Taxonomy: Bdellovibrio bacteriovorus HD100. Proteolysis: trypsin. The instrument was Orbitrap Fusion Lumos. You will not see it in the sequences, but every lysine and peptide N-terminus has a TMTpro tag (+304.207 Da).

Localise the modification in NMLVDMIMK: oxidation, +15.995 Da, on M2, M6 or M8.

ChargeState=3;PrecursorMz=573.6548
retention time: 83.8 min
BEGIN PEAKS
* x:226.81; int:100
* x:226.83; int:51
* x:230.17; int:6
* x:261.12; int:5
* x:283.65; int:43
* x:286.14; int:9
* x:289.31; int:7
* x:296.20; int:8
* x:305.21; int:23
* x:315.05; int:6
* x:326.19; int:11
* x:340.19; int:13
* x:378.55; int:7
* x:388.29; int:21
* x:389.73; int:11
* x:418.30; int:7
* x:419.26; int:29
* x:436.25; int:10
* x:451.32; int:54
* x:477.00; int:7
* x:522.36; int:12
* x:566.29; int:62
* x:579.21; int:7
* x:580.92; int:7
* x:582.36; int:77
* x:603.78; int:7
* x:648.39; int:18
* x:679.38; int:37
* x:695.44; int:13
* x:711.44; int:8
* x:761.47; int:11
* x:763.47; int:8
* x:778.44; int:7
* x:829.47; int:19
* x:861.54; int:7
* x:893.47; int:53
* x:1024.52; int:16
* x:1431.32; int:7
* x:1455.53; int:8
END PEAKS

It is on M2, making the peptide NM[+15.9949]LVDMIMK. A fit to b2 at 566.29, b3 at 679.38 and b5 at 893.47 is obtained with M2 and not with M6. b2 at 566.29, y2 at 582.36 and b5 at 893.47 can be matched with the modification on M2, but not with it on M8.

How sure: 0.99
Labelled peaks: 451.32 [y1 +K], 582.36 [y2 +M], 695.44 [y3 +I], 419.26 [b1 +N], 566.29 [b2 +M[+15.9949]], 679.38 [b3 +L], 778.44 [b4 +V], 893.47 [b5 +D], 1024.52 [b6 +M], 829.47 [b5-CH4SO], 305.21 [cleaved tag]